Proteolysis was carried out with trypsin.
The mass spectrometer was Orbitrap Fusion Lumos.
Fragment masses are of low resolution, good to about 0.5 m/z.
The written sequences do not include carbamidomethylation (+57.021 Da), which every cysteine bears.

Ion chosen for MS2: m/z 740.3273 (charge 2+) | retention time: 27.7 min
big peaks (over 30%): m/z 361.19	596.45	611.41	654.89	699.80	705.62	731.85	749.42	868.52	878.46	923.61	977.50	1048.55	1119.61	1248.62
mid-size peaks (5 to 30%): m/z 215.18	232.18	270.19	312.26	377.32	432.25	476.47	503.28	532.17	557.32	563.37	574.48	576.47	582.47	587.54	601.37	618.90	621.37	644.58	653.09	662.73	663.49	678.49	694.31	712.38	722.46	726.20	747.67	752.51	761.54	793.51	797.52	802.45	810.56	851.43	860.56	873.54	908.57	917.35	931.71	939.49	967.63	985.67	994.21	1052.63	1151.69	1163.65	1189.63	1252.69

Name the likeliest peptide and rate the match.
1. ACEAAVEADADMVK | 0.99

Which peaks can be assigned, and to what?
b2 232.18
b3 361.19
y3 377.32
b4 432.25
b5 503.28
y5 563.37
y6 678.49
y7 749.42
b8 802.45
y8 878.46
b9 917.35
y9 977.50
y10 1048.55
y11 1119.61
y12 1248.62

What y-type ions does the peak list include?
y3, y5, y6, y7, y8, y9, y10, y11 and y12.

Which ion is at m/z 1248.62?
The signal at m/z 1248.62 corresponds to y12, namely the last 12 residues (EAAVEADADMVK), charge 1+.

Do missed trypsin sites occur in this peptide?
None were missed.

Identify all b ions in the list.
b2, b3, b4, b5, b8 and b9.